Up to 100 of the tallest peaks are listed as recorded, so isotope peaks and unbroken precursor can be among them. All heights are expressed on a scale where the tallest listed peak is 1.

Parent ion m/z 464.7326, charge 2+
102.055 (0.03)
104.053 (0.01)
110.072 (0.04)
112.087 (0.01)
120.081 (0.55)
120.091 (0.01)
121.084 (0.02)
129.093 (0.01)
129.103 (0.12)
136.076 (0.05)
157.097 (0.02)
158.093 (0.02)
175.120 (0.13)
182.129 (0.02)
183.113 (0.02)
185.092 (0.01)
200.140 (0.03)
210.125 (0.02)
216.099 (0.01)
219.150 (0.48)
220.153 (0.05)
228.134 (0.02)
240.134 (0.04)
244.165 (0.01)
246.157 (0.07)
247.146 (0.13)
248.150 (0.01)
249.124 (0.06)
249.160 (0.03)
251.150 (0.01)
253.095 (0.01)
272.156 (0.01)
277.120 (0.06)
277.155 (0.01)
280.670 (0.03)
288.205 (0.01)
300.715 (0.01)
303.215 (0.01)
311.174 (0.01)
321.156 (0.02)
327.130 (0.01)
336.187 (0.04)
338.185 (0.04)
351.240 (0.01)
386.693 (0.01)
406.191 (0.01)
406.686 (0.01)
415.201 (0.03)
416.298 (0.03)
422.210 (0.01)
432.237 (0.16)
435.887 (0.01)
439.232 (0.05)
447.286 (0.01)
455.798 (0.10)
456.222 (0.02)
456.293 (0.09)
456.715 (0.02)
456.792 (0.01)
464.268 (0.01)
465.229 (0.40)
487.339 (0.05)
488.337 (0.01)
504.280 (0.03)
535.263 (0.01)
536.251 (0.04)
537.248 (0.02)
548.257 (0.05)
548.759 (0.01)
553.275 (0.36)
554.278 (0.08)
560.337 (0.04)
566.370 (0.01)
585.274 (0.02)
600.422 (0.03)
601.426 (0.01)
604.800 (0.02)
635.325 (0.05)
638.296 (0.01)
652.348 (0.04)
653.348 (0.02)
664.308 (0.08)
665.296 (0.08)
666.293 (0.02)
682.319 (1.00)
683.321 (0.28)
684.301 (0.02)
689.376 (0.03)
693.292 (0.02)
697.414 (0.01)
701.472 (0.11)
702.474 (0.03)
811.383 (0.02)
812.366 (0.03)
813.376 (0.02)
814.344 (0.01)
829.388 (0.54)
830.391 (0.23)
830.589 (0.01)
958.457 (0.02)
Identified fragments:
  175.120 y1
  338.185 y2
  439.232 y3
  553.275 y4
  682.319 y5
  829.388 y6
  415.201 y6(2+)
  247.146 b2
  158.093 y1-17
  321.156 y2-17
  422.210 y3-17
  535.263 y4-18
  536.251 y4-17
  664.308 y5-18
  665.296 y5-17
  811.383 y6-18
  812.366 y6-17
  406.191 y6-18(2+)
  406.686 y6-17(2+)
  219.150 a2
  456.222 precursor-17(2+)
  216.099 internal NT
  249.124 internal FE-28
  277.120 internal FE
  102.055 immonium E
  112.087 immonium R-17
  120.081 immonium F
  136.076 immonium Y
  121.084 immonium F M+1
  220.153 a2 M+1
  248.150 b2 M+1
  554.278 y4 M+1
  683.321 y5 M+1
  813.376 y6-17 M+1
  830.391 y6 M+1
Call: VFENTYR
Conf.: secure
Close rivals: none in contention
Formula: C42H61N11O13
Calculated mass: 927.4450 Da
Precursor mass error: +6.0 ppm
Backbone bonds with an ion: 6 of 6
Observed mass: 927.451 Da
Probable second peptide in the scan: QVTLAIKR/2 at m/z 464.80, with b2 228.134, y2 303.215, y3 416.298, y4 487.339, y5 600.422, y6 701.472

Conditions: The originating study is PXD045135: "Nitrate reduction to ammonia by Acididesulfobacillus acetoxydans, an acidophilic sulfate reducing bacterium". The sample derives from Acididesulfobacillus acetoxydans. Enzyme: trypsin. Spectra were recorded on Orbitrap Exploris 480 using HCD fragmentation.